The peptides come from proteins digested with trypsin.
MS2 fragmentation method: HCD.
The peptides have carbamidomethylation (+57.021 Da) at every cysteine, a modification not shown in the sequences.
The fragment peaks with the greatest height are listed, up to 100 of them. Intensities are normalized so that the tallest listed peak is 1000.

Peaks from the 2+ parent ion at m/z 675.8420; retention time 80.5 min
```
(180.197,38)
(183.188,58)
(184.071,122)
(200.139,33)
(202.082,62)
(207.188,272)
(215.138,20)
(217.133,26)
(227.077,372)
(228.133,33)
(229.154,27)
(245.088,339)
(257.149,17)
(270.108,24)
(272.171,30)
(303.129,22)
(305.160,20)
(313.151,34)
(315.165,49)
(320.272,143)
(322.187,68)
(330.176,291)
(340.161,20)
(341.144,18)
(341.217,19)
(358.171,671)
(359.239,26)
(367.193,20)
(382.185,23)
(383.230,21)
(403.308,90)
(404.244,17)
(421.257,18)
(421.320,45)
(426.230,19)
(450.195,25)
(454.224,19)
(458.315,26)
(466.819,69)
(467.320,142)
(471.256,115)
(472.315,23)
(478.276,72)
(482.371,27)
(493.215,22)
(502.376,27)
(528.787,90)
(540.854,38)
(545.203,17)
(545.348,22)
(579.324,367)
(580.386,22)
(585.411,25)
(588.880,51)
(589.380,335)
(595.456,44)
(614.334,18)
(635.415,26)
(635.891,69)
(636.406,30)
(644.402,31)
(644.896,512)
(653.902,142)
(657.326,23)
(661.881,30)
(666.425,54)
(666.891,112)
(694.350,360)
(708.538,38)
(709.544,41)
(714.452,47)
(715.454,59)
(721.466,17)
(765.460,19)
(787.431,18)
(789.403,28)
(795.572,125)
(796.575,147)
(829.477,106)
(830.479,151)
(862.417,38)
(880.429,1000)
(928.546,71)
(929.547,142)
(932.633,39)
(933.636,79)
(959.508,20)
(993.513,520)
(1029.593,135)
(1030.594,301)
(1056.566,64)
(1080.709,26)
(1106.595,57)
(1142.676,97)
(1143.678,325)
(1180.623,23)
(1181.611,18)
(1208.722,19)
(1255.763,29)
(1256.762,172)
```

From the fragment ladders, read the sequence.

A neutral mass of 1349.669 Da follows from the precursor at m/z 675.8420 with charge 2+.

y ions read from the C-terminal end; the starting point is water plus a proton (19.018):
y2 322.187: +303.169 = a gap (could be F + R, in either order)
y3 421.257: +99.070 = V
y4 478.276: +57.019 = G
y5 579.324: +101.048 = T
y6 694.350: +115.026 = D
y7 880.429: +186.079 = W
y8 993.513: +113.084 = L/I
y9 1106.595: +113.082 = L/I
MH+ - last y ion: 244.08 = a gap (could be D + E, or M(+15.99) + P, in either order)

The b ions, taken from the N-terminus, build up from a proton (1.007):
b2 245.088: +244.081 = a gap (could be D + E, or M(+15.99) + P, in either order)
b3 358.171: +113.083 = L/I
b4 471.256: +113.085 = L/I

Together the steps give <gap 244.081>LLWDTGV<gap 303.169>, with each open stretch written as its mass. Read L as L or I.

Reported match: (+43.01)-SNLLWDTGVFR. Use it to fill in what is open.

(+43.01)-SN accounts for the 244.081 gap (calc. 244.081).
FR accounts for the 303.169 gap (calc. 303.170).
The whole peptide comes to 1349.673 Da, against 1349.669 measured.

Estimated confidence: 99%
Fragment ions: {"322.187": "y2", "421.257": "y3", "478.276": "y4", "579.324": "y5", "694.350": "y6", "880.429": "y7", "993.513": "y8", "1106.595": "y9", "245.088": "b2", "358.171": "b3", "471.256": "b4", "305.160": "y2-NH3", "862.417": "y7-H2O", "227.077": "b2-H2O", "340.161": "b3-H2O", "341.144": "b3-NH3", "454.224": "b4-NH3", "330.176": "a3", "200.139": "int NL-CO", "228.133": "int NL", "341.217": "int NLL"}